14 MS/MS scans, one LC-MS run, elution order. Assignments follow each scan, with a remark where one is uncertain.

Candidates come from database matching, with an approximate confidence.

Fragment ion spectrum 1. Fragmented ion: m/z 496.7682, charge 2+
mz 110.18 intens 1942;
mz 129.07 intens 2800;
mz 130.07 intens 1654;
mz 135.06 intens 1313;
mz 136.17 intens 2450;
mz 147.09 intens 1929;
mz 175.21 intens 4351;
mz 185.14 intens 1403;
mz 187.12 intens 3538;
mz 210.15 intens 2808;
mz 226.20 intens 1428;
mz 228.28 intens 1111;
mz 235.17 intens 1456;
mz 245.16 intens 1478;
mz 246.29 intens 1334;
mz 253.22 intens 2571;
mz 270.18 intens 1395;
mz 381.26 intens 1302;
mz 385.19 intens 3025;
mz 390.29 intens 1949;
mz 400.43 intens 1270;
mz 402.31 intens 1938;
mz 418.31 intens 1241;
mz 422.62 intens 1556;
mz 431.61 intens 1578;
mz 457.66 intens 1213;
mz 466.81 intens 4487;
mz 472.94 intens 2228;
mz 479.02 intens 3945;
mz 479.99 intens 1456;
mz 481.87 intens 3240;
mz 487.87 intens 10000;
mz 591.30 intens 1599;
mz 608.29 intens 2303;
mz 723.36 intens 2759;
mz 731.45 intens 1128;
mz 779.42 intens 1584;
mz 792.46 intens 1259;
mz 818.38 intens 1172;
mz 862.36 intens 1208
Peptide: LRDW[+3.9949]GVSR [highly likely, 90%]
Share of listed intensity explained: 39%; Residues whose order the peaks leave open: L1-R2, G5-V6
Ions assigned: 487.87 = precursor-H2O 2+, 175.21 = y1, 385.19 = b3, 723.36 = y6, 253.22 = b2-NH3, 608.29 = y5, 591.30 = y5-NH3, 245.16 = y2-NH3, 270.18 = b2, 418.31 = y4, 862.36 = y7-NH3, 818.38 = b7, 731.45 = b6

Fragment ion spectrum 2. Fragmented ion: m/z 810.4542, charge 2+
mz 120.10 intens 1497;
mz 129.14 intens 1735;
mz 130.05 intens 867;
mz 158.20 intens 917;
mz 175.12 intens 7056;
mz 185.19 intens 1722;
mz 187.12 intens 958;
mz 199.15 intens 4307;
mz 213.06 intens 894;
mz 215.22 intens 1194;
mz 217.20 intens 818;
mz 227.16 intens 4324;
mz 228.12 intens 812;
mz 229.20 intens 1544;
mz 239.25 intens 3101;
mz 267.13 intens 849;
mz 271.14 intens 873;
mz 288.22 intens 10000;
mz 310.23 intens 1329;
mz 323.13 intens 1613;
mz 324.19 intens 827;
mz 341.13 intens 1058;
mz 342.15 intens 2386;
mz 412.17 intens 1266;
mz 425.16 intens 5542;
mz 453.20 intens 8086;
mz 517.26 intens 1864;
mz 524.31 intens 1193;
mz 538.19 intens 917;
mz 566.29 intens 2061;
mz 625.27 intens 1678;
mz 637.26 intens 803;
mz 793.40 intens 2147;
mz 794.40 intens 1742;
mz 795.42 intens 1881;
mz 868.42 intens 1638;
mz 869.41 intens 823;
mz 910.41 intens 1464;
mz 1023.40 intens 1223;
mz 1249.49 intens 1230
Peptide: QVINAVKDLATQYR with an M+1 precursor [about even, 45%]
Ions assigned: 175.12 = y1, 625.27 = b6, 868.42 = b8, 323.13 = b3-H2O, 341.13 = b3, 869.41 = b8 isotope

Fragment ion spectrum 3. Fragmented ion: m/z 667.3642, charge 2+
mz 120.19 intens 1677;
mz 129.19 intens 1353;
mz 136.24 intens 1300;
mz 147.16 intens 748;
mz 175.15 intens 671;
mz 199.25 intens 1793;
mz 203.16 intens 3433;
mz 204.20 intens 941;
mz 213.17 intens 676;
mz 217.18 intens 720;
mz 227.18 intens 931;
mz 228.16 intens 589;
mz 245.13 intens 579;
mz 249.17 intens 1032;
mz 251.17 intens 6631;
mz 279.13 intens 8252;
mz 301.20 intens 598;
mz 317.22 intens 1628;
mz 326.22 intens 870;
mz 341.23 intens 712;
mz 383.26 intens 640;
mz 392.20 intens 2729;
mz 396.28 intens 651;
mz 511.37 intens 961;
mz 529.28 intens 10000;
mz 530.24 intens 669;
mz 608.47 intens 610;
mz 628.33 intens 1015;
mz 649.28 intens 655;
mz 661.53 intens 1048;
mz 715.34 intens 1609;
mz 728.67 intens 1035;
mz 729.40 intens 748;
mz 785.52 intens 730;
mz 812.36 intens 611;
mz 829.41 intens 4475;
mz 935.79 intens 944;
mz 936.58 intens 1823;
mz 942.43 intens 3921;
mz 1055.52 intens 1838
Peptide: FMIINSVPDLGK [almost certain, 99%]
Share of listed intensity explained: 65%; Residues whose order the peaks leave open: F1-M2, P8-D9, L10-G11
Ions assigned: 529.28 = y5, 279.13 = b2, 251.17 = a2, 829.41 = y8, 942.43 = y9, 392.20 = b3, 1055.52 = y10, 317.22 = y3, 715.34 = y7, 129.19 = y1-H2O, 628.33 = y6, 511.37 = y5-H2O, 147.16 = y1, 530.24 = y5 isotope, 812.36 = y8-NH3

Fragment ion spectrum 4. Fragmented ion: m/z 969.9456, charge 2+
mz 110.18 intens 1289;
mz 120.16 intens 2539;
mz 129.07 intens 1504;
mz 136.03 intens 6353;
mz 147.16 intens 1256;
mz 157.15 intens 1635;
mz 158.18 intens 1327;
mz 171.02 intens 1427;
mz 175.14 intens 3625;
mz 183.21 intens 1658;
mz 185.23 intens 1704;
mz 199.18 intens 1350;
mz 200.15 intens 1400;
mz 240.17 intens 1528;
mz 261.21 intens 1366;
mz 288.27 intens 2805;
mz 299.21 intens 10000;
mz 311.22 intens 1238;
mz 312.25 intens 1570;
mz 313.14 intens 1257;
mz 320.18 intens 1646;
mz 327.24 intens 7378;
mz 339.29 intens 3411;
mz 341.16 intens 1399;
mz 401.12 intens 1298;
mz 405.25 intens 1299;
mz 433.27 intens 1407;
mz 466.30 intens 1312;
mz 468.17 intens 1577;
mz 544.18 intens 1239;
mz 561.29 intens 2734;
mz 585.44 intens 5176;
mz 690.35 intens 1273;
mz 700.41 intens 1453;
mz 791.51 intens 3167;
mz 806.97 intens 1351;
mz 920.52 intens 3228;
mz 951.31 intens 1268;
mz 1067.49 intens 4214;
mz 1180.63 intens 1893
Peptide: YYLN[+0.9840]GM[+15.9949]LFETEGSELR [highly likely, 90%]
Share of listed intensity explained: 48%; Residues whose order the peaks leave open: L3-M6, G12-E14
Ions assigned: 299.21 = a2, 327.24 = b2, 1067.49 = y9, 175.14 = y1, 920.52 = y8, 791.51 = y7, 288.27 = y2, 561.29 = y5, 120.16 = F immonium, 1180.63 = y10, 157.15 = y1-H2O, 806.97 = y14 2+, 690.35 = y6

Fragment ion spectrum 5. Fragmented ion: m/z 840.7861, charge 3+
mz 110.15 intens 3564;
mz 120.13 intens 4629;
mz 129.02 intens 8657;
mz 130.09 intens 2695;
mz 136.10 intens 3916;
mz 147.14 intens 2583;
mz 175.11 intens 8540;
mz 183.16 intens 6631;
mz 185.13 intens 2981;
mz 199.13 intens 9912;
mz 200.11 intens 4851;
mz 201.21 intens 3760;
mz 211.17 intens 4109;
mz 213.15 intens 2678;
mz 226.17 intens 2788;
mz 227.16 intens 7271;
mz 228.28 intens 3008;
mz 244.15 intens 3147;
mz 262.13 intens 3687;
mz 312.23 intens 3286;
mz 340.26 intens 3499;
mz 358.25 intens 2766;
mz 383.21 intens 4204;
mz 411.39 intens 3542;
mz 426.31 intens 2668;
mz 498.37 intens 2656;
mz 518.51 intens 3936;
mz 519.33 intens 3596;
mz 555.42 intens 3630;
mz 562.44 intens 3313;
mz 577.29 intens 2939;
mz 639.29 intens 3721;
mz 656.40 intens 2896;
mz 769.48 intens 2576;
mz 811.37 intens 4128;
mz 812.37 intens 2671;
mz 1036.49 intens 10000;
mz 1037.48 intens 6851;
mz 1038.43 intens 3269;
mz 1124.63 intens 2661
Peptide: IIPLTDETILNLM[+15.9949]PQAEIDAHR with an M+1 precursor [more likely than not, 80%]
Ions assigned: 1036.49 = y9, 199.13 = a2, 175.11 = y1, 227.16 = b2, 1037.48 = y9 isotope, 383.21 = y3, 811.37 = y7, 110.15 = H immonium, 312.23 = y2, 812.37 = y7 isotope, 498.37 = y4

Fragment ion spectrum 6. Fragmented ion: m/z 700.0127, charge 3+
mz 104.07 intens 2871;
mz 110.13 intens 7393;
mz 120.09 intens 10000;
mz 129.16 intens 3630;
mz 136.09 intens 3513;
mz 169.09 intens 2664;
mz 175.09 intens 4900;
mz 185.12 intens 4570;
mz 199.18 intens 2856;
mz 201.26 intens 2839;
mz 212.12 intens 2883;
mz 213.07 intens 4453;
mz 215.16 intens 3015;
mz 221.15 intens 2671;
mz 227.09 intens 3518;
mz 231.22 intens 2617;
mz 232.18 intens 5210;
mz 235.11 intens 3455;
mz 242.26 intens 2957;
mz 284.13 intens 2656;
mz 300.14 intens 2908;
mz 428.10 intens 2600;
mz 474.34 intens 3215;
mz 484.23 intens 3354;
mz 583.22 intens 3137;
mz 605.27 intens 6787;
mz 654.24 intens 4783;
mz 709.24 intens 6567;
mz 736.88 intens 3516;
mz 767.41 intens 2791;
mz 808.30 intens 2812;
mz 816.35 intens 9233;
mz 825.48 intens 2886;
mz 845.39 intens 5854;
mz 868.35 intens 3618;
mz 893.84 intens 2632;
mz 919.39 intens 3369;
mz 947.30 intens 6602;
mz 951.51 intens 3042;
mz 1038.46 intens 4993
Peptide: VPDSQVLADLDHVASW[+31.9898]ASR [less likely, 35%]
Ions assigned: 110.13 = H immonium, 709.24 = y6, 1038.46 = b10, 175.09 = y1, 736.88 = y13 2+, 919.39 = b17 2+, 951.51 = y17 2+, 808.30 = y7, 169.09 = a2, 284.13 = a3, 893.84 = y16 2+

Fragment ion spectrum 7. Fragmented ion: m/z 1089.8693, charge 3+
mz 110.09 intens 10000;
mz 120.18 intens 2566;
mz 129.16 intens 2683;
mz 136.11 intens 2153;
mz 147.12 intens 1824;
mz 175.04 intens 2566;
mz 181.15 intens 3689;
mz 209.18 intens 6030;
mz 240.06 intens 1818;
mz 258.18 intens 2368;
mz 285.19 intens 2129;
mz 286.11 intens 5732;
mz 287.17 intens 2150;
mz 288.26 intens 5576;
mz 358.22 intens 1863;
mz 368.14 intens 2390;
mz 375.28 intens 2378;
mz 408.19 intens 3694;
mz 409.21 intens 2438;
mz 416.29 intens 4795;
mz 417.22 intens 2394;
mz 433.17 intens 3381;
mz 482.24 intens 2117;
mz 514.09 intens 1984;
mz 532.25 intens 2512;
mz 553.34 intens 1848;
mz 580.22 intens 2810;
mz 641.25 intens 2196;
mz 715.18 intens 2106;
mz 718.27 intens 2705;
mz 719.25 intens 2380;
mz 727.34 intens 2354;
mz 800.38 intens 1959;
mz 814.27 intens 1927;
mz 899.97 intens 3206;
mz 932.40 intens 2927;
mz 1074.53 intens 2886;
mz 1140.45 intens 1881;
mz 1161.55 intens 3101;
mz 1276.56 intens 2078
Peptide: HATNSELLC[+57.0215]EAFLHAFTGQPLPDDADLR[+0.9840]K [less likely, 30%] or KQSDFFDIIGFKQYLFEQTEM[+15.9949]SHGTVR [less likely, 10%] or HATN[+0.9840]SELLC[+57.0215]EAFLHAFTGQPLPDDADLRK [less likely, 5%]
Ions assigned, assuming the first: 110.09 = H immonium, 209.18 = b2 or y3 2+, 286.11 = y2-H2O, 181.15 = a2, 718.27 = y6, 129.16 = y1-H2O, 120.18 = F immonium, 532.25 = y4, 514.09 = b9 2+ or y4-H2O, 1140.45 = y10, 147.12 = y1

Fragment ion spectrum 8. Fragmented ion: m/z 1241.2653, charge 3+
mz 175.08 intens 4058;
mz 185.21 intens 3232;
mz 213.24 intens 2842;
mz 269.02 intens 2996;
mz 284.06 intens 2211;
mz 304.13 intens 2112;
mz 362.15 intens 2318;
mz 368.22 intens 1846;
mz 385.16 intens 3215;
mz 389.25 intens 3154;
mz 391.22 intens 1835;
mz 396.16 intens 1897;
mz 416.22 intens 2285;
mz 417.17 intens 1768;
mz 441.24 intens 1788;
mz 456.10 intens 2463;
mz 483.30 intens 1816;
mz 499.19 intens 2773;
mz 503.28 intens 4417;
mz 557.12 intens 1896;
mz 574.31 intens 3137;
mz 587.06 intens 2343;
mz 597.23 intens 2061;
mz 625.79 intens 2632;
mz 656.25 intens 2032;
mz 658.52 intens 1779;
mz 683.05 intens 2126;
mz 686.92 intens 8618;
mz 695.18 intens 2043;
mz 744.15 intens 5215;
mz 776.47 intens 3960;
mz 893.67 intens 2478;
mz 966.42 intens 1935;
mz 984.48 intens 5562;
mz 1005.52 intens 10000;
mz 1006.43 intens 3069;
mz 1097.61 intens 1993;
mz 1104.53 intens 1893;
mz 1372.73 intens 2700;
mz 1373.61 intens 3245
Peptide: TPADTGGTIAVIFANGAIM[+15.9949]DGEETPGNVGGDTTASQIR with an M+1 precursor [highly likely, 85%]
Share of listed intensity explained: 47%; Residues whose order the peaks leave open: T1-D4, T5-V11, F13-A14, N15-T24, P25-N27, G29-D31, Q36-I37
Ions assigned: 1005.52 = y10, 686.92 = y14 2+, 984.48 = b11, 503.28 = y4, 175.08 = y1, 776.47 = y7, 385.16 = b4, 574.31 = y5, 1006.43 = y10 isotope, 1372.73 = y14, 416.22 = y3, 1097.61 = b12, 1104.53 = y11, 658.52 = b14 2+

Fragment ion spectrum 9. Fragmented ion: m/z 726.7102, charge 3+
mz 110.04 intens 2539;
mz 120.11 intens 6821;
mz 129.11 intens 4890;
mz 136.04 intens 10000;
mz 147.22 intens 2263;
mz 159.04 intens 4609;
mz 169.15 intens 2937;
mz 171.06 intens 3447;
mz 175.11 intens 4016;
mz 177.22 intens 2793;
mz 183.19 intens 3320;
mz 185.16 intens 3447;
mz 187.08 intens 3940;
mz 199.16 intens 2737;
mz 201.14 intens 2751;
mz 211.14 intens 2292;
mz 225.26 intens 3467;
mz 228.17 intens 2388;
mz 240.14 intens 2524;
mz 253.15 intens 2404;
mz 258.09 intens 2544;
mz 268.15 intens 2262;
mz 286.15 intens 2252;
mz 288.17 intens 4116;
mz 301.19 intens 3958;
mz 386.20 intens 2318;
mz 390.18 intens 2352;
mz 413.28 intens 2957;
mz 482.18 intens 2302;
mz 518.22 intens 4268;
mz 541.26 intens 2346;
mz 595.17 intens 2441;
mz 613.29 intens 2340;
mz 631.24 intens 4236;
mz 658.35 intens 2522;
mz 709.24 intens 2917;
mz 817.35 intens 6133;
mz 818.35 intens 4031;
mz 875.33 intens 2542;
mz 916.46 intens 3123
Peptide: IGSQLQDDLYQVWLQSQR with an M+1 precursor [almost certain, 98%]
Share of listed intensity explained: 45%; Residues whose order the peaks leave open: I1-G2, L5-Q11, W13-L14, S16-Q17
Ions assigned: 136.04 = Y immonium, 817.35 = y6, 159.04 = W immonium, 518.22 = y4, 631.24 = y5 or b11 2+, 818.35 = y6 isotope, 175.11 = y1, 171.06 = b2, 916.46 = y7, 258.09 = b3, 240.14 = b3-H2O, 390.18 = y3, 613.29 = y5-H2O, 386.20 = b4, 482.18 = b5-NH3, 286.15 = y2-NH3

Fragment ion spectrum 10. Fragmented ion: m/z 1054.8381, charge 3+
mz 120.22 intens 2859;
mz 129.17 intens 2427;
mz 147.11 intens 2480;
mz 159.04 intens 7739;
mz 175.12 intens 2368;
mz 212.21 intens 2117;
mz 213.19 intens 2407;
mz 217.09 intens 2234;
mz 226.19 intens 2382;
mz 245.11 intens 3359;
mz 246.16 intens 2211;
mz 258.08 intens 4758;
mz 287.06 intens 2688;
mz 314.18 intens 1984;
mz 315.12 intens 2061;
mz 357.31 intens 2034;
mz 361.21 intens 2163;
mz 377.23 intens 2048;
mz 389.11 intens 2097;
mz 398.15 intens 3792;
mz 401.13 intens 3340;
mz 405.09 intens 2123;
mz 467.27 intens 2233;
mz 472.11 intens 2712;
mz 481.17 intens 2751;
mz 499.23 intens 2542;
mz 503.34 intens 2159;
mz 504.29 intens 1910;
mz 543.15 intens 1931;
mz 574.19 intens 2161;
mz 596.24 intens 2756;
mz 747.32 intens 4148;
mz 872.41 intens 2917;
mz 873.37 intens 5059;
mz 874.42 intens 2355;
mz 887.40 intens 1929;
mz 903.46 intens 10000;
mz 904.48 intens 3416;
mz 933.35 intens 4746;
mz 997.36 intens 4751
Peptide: GAEQC[+57.0215]EVLMALPDGQ[+0.9840]TLC[+57.0215]ATIPTSDAATLK [about even, 40%] or GAEQ[+0.9840]C[+57.0215]EVLMALPDGQTLC[+57.0215]ATIPTSDAATLK [less likely, 15%] or GAEQC[+57.0215]EVLMALPDGQTLC[+57.0215]ATIPTSDAATLK with an M+1 precursor [less likely, 15%]
The 1 Da shift has two readings: isotope or deamidation.
Ions assigned, assuming the first: 903.46 = y9, 258.08 = b3, 904.48 = y9 isotope, 147.11 = y1, 129.17 = b2 or y1-H2O, 361.21 = y3, 503.34 = y5, 887.40 = b8

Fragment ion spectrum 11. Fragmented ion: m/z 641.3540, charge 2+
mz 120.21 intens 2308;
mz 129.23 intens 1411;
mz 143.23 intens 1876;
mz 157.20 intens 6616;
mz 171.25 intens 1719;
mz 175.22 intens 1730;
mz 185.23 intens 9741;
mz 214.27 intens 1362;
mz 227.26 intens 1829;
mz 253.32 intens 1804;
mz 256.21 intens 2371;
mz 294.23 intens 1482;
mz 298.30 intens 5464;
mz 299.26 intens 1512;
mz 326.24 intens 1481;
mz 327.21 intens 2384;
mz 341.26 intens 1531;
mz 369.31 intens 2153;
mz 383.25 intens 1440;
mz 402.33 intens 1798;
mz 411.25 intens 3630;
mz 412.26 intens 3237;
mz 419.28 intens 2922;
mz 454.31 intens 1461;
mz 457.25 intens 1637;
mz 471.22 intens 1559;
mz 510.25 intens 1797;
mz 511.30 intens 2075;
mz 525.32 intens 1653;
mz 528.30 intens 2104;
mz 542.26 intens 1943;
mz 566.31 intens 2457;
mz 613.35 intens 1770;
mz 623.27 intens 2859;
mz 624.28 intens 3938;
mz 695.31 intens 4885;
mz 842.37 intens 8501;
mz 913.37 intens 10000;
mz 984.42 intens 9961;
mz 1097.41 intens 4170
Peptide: not identified

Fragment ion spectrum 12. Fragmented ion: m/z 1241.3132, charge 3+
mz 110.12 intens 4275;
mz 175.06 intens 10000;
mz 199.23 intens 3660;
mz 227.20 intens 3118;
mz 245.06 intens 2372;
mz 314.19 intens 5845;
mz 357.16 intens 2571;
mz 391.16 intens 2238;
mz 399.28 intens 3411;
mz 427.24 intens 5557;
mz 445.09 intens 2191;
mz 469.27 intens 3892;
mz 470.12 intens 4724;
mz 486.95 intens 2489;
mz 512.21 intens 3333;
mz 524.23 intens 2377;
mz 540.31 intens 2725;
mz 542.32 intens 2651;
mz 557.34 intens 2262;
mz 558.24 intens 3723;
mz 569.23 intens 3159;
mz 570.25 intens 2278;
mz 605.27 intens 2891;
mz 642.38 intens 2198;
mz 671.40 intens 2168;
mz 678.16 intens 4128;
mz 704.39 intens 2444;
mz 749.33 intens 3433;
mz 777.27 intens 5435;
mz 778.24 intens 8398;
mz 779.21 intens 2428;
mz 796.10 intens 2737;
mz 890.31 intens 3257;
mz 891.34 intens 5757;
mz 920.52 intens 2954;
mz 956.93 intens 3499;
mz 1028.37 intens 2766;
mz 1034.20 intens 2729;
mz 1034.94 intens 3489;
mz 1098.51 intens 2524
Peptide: IIAELMLTAPNEQTWQEQIVGHNILQASSANTAK with an M+2 precursor [about even, 55%]
Ions assigned: 427.24 = b4, 110.12 = H immonium, 678.16 = y7 or y13 2+, 199.23 = a2, 749.33 = y8, 227.20 = b2, 920.52 = b16 2+, 540.31 = b5, 1098.51 = y20 2+ or y30 3+, 671.40 = b6

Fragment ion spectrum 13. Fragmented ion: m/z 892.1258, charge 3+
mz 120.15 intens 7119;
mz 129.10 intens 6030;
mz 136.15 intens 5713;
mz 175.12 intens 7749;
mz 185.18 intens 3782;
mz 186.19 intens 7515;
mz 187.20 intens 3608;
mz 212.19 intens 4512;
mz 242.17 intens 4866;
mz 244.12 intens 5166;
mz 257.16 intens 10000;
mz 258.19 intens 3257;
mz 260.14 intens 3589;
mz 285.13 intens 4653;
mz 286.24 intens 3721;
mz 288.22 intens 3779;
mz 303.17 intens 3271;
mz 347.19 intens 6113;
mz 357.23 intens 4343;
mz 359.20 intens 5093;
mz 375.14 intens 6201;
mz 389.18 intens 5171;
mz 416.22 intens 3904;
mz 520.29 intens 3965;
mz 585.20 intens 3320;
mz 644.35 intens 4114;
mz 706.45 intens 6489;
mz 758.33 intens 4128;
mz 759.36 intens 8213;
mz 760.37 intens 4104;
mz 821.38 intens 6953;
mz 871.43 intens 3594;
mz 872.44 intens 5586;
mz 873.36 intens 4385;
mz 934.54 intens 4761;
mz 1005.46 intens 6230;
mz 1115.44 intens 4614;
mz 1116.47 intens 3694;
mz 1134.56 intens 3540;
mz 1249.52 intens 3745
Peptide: FAEPMAMFISYTSVVELIASALQR [more likely than not, 80%]
Ions assigned: 175.12 = y1, 120.15 = F immonium, 136.15 = Y immonium, 285.13 = y2-H2O, 1115.44 = y20 2+, 758.33 = y7, 416.22 = y3, 871.43 = y8, 303.17 = y2

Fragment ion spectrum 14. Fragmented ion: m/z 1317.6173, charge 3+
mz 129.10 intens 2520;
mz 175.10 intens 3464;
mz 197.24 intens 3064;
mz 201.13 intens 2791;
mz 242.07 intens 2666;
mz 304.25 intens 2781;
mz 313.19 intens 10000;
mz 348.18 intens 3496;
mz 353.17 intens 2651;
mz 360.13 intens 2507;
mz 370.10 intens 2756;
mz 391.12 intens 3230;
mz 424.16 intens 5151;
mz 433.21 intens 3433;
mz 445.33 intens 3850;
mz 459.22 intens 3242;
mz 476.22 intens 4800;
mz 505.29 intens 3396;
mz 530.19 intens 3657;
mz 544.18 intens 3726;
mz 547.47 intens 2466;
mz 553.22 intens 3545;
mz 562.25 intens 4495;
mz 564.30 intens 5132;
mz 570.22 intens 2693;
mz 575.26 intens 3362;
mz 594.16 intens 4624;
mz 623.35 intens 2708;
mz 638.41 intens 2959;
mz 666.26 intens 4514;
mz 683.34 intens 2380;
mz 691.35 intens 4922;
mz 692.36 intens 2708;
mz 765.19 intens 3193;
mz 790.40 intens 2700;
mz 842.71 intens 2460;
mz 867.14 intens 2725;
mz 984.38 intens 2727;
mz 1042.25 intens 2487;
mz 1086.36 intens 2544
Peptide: ALQYVFEAGVPVFGVC[+57.0215]YGMQTMAM[+15.9949]QLGGHVEGSNER with an M+2 precursor [about even, 45%] or ALQYVFEAGVPVFGVC[+57.0215]YGMQTM[+15.9949]AMQLGGHVEGSNER with an M+2 precursor [less likely, 35%] or ALQYVFEAGVPVFGVC[+57.0215]YGM[+15.9949]QTMAMQLGGHVEGSNER with an M+2 precursor [less likely, 5%]
The doubt is over which residue is modified.
Ions assigned, assuming the first: 313.19 = b3, 691.35 = y6, 476.22 = b4, 562.25 = y5, 175.10 = y1, 505.29 = y4, 575.26 = b5, 459.22 = b4-NH3, 304.25 = y2, 984.38 = y9, 867.14 = y16 2+, 692.36 = y6 isotope, 790.40 = y7

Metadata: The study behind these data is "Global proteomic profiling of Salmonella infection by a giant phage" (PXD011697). Organism of origin: Salmonella phage SPN3US. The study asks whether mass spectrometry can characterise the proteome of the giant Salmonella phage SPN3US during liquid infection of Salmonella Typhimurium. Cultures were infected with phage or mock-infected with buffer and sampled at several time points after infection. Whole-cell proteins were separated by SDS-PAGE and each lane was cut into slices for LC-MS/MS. Proteolysis was carried out with trypsin. What were the spectra measured on? Orbitrap Fusion Lumos. The fragment scans are low resolution (about ±0.5 m/z).